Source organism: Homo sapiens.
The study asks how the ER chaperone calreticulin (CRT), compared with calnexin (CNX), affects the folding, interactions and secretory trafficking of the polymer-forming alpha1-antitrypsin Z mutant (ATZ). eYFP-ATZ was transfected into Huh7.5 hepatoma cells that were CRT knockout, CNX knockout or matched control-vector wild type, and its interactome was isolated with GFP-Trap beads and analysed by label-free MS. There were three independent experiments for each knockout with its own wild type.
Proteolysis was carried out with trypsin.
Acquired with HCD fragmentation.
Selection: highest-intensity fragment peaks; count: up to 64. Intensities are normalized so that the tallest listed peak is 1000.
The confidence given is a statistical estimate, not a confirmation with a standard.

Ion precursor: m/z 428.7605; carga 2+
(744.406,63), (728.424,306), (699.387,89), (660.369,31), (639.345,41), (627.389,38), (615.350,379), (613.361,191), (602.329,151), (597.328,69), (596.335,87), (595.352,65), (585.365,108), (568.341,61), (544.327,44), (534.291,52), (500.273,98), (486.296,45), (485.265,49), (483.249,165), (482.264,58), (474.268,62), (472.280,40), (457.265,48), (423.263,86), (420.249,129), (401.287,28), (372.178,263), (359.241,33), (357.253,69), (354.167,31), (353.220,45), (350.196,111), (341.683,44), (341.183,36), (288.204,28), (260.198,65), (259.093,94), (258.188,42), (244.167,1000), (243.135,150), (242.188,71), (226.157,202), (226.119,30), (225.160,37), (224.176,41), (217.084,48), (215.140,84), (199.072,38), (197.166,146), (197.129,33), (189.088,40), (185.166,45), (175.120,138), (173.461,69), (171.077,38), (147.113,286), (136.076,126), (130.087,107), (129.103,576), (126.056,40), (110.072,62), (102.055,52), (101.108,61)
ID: KLEEIPK
Confidence: 99%
Monoisotopic mass: 855.5066 Da
Mass error: -0.1 ppm
Order not shown by the fragments: none
Peak identities: 147.11 = y1, 244.17 = y2, 357.25 = y3, 486.30 = y4, 728.42 = y6, 242.19 = b2, 500.27 = b4, 613.36 = b5, 129.10 = y1-18, 130.09 = y1-17, 226.16 = y2-18, 597.33 = y5-18, 224.18 = b2-18, 225.16 = b2-17, 353.22 = b3-18, 482.26 = b4-18, 483.25 = b4-17, 595.35 = b5-18, 596.34 = b5-17, 101.11 = a1, 472.28 = a4, 585.37 = a5, 420.25 = precursor-17^2, 215.14 = internal-LE-28, 243.14 = internal-LE, 259.09 = internal-EE, 354.17 = internal-LEE-18, 372.18 = internal-LEE, 485.27 = internal-LEEI, 102.06 = imm(E)